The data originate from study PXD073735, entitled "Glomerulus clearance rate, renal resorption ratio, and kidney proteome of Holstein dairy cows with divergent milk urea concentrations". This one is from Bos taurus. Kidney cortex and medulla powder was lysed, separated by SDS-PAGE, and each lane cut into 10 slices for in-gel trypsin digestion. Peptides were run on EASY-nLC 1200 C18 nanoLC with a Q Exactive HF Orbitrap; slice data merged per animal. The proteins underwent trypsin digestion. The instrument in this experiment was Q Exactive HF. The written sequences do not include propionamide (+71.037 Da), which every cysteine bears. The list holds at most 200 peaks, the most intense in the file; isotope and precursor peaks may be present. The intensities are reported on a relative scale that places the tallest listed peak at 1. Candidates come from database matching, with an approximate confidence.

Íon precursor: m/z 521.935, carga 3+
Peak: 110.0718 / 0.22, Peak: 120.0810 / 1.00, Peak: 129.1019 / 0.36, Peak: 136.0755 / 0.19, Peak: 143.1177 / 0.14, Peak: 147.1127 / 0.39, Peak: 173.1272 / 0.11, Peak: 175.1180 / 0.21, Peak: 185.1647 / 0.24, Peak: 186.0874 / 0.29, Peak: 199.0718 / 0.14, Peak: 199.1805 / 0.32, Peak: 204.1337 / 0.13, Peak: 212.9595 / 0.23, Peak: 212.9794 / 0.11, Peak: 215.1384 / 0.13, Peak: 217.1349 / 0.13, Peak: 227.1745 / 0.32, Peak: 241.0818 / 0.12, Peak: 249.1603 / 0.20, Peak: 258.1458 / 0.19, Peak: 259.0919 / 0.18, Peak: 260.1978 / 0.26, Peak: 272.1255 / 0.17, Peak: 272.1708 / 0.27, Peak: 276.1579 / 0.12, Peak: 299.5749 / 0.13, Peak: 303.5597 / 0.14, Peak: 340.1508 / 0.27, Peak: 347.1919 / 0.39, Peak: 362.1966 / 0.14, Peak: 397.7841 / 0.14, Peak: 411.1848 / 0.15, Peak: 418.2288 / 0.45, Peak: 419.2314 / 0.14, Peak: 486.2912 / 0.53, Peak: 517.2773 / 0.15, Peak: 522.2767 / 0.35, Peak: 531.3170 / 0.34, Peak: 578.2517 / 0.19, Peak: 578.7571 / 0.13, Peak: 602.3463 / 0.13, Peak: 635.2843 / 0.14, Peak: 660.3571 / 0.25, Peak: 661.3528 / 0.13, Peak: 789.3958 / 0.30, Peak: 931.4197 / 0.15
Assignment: LLGQFSEEELAAEK
P(correct): 99%
Could also be: none
PTMs: none; Bond coverage: 8 of 13; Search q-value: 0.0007; Protein match: Biliverdin reductase A (BLVRA, A0AAA9T1Q1)
Marked peaks: F immonium 120.08, y1-H2O 129.10, y1 147.11, internal-GQ 186.09, a2 199.18, b2 227.17, internal-EE-H2O 241.08, y2-H2O 258.15, internal-EE 259.09, internal-AAE 272.13, y2 276.16, y3 347.19, y4 418.23, y4 13C 419.23, y5 531.32, y6 660.36, y7 789.40